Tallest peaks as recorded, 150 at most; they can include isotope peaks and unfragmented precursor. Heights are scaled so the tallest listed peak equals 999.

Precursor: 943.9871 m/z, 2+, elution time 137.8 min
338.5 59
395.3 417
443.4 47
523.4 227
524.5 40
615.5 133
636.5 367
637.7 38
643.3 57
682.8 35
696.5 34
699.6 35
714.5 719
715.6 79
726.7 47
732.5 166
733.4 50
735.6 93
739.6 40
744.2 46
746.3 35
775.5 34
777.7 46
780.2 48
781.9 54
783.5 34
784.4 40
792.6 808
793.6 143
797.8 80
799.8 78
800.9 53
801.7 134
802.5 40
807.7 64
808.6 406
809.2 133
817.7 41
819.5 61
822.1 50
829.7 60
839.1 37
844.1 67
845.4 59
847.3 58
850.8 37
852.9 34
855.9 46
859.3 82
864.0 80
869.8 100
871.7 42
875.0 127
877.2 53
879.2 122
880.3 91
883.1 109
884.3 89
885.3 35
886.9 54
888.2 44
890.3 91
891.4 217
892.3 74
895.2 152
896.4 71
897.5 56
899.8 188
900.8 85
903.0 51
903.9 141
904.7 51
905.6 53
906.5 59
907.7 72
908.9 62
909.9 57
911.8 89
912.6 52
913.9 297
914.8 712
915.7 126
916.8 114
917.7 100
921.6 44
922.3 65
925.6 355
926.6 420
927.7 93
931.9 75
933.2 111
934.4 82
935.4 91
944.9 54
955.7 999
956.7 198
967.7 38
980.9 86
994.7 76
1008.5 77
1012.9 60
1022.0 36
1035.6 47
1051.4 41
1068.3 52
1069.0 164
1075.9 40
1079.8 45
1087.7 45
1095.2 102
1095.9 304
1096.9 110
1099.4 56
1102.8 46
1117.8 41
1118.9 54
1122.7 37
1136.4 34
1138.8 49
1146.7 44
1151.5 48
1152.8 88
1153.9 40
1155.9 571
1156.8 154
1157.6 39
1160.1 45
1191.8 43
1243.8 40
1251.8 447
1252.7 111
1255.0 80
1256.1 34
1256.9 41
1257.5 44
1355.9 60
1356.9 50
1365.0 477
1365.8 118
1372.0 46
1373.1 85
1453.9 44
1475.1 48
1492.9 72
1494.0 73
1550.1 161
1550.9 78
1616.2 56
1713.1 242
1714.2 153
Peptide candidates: {"(+27.99)-AATPYTVSIYGVIQGYR": "strong, 90%"}
Chemical formula: C87H131N21O26
Calculated monoisotopic mass: 1885.9574 Da
Matched intensity: 49%
Backbone bonds with an ion: 13 of 16
Organism: Homo sapiens
Order not fixed by the main ion series: A1-A2, P4-Y5, T6-V7
Peak annotations: y8 (955.7), y7 (792.6), b7-H2O (714.5), y10 (1155.9), b13 (1365.0), b12 (1251.8), y3 (395.3), y14^2 (808.6), y5 (636.5), b10 (1095.9), b16 (1713.1), y4 (523.4), y8 13C (956.7), b7 (732.5), b15 (1550.1), y10 13C (1156.8), b16 13C (1714.2), y7 13C (793.6), b6-H2O (615.5), b13 13C (1365.8), b12 13C (1252.7), b10 13C (1096.9), y6 (735.6), precursor-H2O^2 (935.4), b11 (1152.8), y15^2 (859.3), b7-H2O 13C (715.6), b15 13C (1550.9), b14 13C (1494.0), b14 (1492.9), b8 (819.5), y12 (1355.9), y2 (338.5), y12 13C (1356.9), b7 13C (733.4), y10-NH3 (1138.8), y4 13C (524.5), b11 13C (1153.9), y5 13C (637.7)

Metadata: Origin (species): Homo sapiens. Sample conditions: material: carotid atherosclerotic plaque tissue; clinical group: carotid atherosclerosis; method: SDS-PAGE in-gel tryptic digest, label-free LC-MS/MS; fraction: gel band 1. The digesting enzyme was trypsin. MS2 fragmentation method: CID. The fragment scans are low resolution (about ±0.5 m/z).